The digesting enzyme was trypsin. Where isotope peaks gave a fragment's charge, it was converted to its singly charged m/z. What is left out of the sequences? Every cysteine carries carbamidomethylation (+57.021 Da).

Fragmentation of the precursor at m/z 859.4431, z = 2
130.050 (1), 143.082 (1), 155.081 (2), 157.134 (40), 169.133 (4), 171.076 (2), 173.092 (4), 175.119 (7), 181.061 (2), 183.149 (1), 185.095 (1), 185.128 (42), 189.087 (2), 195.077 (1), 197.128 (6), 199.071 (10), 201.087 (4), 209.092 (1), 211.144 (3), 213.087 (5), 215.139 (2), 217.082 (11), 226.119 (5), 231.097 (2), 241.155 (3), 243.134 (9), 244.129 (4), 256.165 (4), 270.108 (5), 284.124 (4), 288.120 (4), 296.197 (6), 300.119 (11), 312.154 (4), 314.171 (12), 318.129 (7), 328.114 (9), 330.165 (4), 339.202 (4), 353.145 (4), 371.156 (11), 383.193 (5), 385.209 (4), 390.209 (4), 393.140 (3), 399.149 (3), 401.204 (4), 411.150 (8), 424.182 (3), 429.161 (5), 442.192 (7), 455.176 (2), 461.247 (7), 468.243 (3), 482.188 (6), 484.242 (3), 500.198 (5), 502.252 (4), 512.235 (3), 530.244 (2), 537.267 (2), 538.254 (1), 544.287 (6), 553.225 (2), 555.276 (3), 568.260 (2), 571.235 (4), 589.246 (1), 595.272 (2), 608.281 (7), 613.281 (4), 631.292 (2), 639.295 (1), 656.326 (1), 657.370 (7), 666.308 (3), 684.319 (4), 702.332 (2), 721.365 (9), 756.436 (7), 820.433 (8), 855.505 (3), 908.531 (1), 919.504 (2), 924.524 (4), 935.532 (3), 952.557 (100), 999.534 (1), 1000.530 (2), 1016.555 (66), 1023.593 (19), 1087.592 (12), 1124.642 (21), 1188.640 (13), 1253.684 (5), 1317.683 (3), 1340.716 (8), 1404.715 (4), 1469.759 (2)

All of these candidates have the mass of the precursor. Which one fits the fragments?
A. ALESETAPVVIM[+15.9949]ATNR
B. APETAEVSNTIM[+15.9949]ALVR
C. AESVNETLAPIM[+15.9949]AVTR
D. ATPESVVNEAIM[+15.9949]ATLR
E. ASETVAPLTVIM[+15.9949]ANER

The answer is A. The b and y ions that match come to 18 for A, 1 for B, 3 for C, 2 for D and 3 for E.

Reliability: very strong, 99%
Assignments:
175.119  y1
390.209  y3
461.247  y4
608.281  y5
721.365  y6
820.433  y7
919.504  y8
1016.555  y9
1087.592  y10
1188.640  y11
1317.683  y12
1404.715  y13
185.128  b2
314.171  b3
401.204  b4
530.244  b5
631.292  b6
702.332  b7
544.287  y5-CH4SO
657.370  y6-CH4SO
756.436  y7-CH4SO
855.505  y8-CH4SO
952.557  y9-CH4SO
999.534  y9-NH3
1023.593  y10-CH4SO
1124.642  y11-CH4SO
1253.684  y12-CH4SO
1340.716  y13-CH4SO
1469.759  y14-CH4SO
383.193  b4-H2O
512.235  b5-H2O
613.281  b6-H2O
684.319  b7-H2O
157.134  a2
502.252  a5
296.197  int(PVV)
300.119  int(SET-H2O)
312.154  int(LES-H2O)
318.129  int(SET)
330.165  int(LES)